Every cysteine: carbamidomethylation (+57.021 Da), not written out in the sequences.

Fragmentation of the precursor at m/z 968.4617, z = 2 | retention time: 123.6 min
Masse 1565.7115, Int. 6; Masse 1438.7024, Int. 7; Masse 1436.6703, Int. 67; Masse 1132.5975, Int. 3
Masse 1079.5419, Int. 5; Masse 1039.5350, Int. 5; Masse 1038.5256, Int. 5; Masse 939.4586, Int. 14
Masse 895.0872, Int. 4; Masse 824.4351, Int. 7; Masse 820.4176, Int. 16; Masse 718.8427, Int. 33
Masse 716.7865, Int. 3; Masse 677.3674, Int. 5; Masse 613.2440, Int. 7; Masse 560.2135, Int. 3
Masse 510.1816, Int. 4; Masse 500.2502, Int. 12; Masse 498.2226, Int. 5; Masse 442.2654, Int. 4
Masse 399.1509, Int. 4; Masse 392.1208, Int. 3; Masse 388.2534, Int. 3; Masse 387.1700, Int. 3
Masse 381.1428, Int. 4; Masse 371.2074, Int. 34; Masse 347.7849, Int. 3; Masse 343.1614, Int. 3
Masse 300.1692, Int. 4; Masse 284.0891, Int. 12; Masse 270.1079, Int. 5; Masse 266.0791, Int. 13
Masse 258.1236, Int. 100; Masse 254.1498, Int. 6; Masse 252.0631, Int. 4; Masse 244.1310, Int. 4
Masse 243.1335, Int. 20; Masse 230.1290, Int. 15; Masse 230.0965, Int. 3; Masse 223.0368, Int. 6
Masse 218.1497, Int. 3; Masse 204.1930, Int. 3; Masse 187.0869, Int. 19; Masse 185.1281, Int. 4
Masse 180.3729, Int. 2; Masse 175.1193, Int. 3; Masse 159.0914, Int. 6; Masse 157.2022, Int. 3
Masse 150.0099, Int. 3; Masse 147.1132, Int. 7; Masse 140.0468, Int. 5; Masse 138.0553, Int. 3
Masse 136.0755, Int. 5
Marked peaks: 147.11 y1 +K | 218.15 y2 +A | 388.25 y4 +GL | 677.37 y7 +SMA | 824.44 y8 +F | 939.46 y9 +D | 1038.53 y10 +V | 1436.67 y14 | 718.84 y14++ | 1565.71 y15 +E | 258.12 b2 +AW | 371.21 b3 +L | 500.25 b4 +E | 442.27 y5-NH3 | 230.13 a2 | 185.13 internal LA | 243.13 internal LE | 270.11 internal PGD | 300.17 internal WL | 399.15 internal EPGD | 498.22 internal PGDEV | 613.24 internal PGDEVD | 159.09 immonium W | 1039.54 y10 13C
Candidate: AWLEPGDEVDFSMAGLAK - 0.99
Chemical formula: C87H130N20O28S | Mass error: +0.2 ppm | Bond coverage: 10 of 17 | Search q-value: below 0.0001 | From protein: Ku domain-containing protein (NEMVEDRAFT_v1g245417, A7SI21) | Taxon: Nematostella vectensis | Precursor neutral mass: 1934.909 Da | Stretches of unproven order: A1-W2, P5-E8, S12-A14, G15-L16

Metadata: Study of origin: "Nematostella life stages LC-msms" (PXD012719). The sample was obtained from Nematostella vectensis. enzyme=trypsin. Spectra were acquired by HCD fragmentation; the instrument was Q Exactive.